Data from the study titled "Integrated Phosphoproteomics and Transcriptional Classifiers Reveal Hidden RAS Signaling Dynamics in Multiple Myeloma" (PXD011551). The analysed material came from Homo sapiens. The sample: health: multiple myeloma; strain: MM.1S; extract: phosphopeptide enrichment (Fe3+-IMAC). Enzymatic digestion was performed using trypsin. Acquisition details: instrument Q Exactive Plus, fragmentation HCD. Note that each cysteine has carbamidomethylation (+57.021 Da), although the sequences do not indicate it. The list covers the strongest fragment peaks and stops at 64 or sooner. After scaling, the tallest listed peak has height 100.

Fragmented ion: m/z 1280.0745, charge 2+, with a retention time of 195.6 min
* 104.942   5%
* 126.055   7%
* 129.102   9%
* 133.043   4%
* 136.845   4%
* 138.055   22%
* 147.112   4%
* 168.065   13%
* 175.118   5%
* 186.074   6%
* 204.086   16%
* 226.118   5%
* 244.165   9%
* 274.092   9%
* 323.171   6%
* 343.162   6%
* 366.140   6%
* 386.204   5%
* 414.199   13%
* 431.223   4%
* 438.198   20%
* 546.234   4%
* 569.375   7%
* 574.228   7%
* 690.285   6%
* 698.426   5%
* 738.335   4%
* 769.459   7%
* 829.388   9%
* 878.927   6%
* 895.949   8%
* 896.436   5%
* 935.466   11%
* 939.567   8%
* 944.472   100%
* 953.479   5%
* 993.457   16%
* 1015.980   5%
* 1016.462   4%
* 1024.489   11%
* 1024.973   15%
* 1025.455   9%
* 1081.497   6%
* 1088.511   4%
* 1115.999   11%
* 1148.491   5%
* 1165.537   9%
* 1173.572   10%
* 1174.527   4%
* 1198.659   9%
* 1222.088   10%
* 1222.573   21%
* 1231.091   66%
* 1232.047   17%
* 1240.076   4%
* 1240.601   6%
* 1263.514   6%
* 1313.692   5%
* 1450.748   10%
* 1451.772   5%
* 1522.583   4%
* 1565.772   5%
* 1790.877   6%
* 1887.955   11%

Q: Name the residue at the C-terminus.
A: It is leucine or isoleucine (L/I).

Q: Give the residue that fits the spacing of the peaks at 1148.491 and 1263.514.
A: The difference is 115.023, which corresponds to aspartate (D), residue mass 115.027.

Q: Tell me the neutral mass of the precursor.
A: Computed: 2558.134 Da. Method: (m/z − 1.00728) × 2.

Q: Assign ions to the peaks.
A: {"993.457": "y17++", "1222.573": "y22++", "343.162": "b4", "414.199": "b5", "574.228": "b6", "1148.491": "b11", "1263.514": "b12", "1522.583": "b14", "1081.497": "b20++", "569.375": "y5-H3PO4", "698.426": "y6-H3PO4", "769.459": "y7-H3PO4", "939.567": "y9-H3PO4", "1198.659": "y11-H3PO4", "1313.692": "y12-H3PO4", "1450.748": "y13-H3PO4", "1565.772": "y14-H3PO4", "1790.877": "y16-H3PO4", "895.949": "y16-H3PO4++", "1887.955": "y17-H3PO4", "944.472": "y17-H3PO4++", "1024.489": "y18-H3PO4++", "1088.511": "y20-H3PO4++", "1173.572": "y22-H3PO4++", "1115.999": "b21-H3PO4++", "1165.537": "b22-H3PO4++", "386.204": "a5", "546.234": "a6", "1231.091": "precursor-H3PO4++", "226.118": "internal PQ", "323.171": "internal PPQ", "438.198": "internal PPQD", "690.285": "internal PPQDHD", "133.043": "immonium C(cam)"}

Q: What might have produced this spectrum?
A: DLGGACPPQDHDMQGLAERIS[Phospho]VL
Confidence: 99%

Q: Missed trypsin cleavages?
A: 1 skipped, after R19.

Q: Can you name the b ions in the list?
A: b4, b5, b6, b11, b12, b14 and b20.